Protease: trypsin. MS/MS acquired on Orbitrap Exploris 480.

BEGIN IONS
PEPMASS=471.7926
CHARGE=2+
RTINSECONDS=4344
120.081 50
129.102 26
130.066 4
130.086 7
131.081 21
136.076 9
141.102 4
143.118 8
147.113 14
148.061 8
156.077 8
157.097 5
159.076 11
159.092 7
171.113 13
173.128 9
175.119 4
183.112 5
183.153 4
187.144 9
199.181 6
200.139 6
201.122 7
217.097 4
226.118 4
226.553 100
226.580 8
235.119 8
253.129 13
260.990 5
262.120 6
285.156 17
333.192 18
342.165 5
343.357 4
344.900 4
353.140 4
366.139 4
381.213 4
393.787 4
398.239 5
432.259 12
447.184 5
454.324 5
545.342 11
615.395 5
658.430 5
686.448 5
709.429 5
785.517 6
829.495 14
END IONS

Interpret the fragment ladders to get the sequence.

The precursor ion at m/z 471.7926 carries charge 2+, so its neutral mass is 941.571 Da.

Take water plus a proton (19.018) as the start and read the y series from the C-terminus:
y1 147.113: +128.095 = K
y2 333.192: +186.079 = W
y3 432.259: +99.067 = V
y4 545.342: +113.083 = L/I
y5 658.430: +113.088 = L/I
y7 829.495: +171.065 = a mass that would fit G + N
From: last y ion; to: whole peptide (MH+); difference: 113.08 = L/I

b series, read from the N-terminus, starting from a proton (1.007):
b2 171.113: +170.106 = a mass that would fit A + V, or G + L/I
b3 285.156: +114.043 = N
b4 398.239: +113.083 = L/I

From b 171.113, y 829.495 and the neutral mass: 57.02 = G

The match is LGNLIVWK (calculated mass 941.570 Da). Caveat: nothing in these steps tells L from I.

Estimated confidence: 0.99
Peaks accounted for: {"147.113": "y(1)", "333.192": "y(2)", "432.259": "y(3)", "545.342": "y(4)", "658.430": "y(5)", "829.495": "y(7)", "171.113": "b(2)", "285.156": "b(3)", "398.239": "b(4)", "129.102": "y(1)-H2O", "130.086": "y(1)-NH3", "381.213": "b(4)-NH3", "143.118": "a(2)", "159.092": "Imm-W"}